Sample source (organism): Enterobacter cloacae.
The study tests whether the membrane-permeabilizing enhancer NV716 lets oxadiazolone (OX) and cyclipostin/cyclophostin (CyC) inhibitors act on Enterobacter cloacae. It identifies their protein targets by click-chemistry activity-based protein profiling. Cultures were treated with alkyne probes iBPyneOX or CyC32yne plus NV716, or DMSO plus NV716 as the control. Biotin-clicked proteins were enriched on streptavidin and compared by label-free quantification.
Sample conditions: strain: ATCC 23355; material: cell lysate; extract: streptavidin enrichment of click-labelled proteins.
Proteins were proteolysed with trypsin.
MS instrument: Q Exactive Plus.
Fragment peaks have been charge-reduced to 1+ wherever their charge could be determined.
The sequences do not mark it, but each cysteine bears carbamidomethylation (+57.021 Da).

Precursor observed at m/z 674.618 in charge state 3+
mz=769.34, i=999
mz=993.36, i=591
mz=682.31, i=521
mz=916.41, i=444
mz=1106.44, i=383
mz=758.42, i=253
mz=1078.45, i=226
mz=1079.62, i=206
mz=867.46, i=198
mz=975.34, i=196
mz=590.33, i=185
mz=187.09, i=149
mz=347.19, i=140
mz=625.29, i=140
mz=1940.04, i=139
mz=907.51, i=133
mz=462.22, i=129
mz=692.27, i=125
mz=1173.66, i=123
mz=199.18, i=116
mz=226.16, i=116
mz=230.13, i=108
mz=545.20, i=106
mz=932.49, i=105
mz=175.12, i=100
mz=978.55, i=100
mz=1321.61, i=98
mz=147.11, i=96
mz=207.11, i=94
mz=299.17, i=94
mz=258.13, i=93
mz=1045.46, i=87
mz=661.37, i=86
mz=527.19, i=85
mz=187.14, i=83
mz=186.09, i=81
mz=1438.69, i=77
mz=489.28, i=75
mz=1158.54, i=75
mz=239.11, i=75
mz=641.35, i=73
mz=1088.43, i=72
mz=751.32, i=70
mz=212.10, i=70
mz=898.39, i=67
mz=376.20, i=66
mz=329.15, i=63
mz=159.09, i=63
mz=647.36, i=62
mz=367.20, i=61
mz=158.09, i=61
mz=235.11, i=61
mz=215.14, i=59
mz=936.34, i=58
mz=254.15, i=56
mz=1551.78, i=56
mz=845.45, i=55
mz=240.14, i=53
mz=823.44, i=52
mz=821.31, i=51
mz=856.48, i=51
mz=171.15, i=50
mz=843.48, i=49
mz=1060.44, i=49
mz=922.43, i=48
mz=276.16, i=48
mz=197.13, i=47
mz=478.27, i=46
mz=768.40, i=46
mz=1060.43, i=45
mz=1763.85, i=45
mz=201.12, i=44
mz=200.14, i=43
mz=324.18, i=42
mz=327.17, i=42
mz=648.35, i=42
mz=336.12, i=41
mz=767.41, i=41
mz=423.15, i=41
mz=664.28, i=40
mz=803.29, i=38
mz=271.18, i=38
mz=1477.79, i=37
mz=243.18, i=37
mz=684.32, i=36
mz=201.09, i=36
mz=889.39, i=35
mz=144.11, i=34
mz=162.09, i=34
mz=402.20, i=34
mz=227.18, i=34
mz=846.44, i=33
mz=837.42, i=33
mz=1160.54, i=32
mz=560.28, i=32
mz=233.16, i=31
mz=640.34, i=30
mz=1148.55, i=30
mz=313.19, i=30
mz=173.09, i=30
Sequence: EDYHFEDGLFSGYDAEK
Confidence: confident
Also possible: none
PTMs: none
Molecular formula: C91H120N20O33
Calculated monoisotopic mass: 2020.8327 Da
Share of listed intensity explained: 49%
Backbone bonds with an ion: 14 of 16
Observed mass: 2020.832 Da
Labelled peaks: 147.11 -> y1, 276.16 -> y2, 347.19 -> y3, 462.22 -> y4, 625.29 -> y5, 682.31 -> y6, 769.34 -> y7, 916.41 -> y8, 889.39 -> y15++, 545.20 -> b4, 692.27 -> b5, 821.31 -> b6, 936.34 -> b7, 993.36 -> b8, 1106.44 -> b9, 751.32 -> y7-H2O, 898.39 -> y8-H2O, 527.19 -> b4-H2O, 803.29 -> b6-H2O, 975.34 -> b8-H2O, 1088.43 -> b9-H2O, 1078.45 -> a9, 173.09 -> internal AE-CO, 201.09 -> internal AE, 207.11 -> internal FS-CO, 235.11 -> internal FS, 336.12 -> internal GYD, 423.15 -> internal SGYD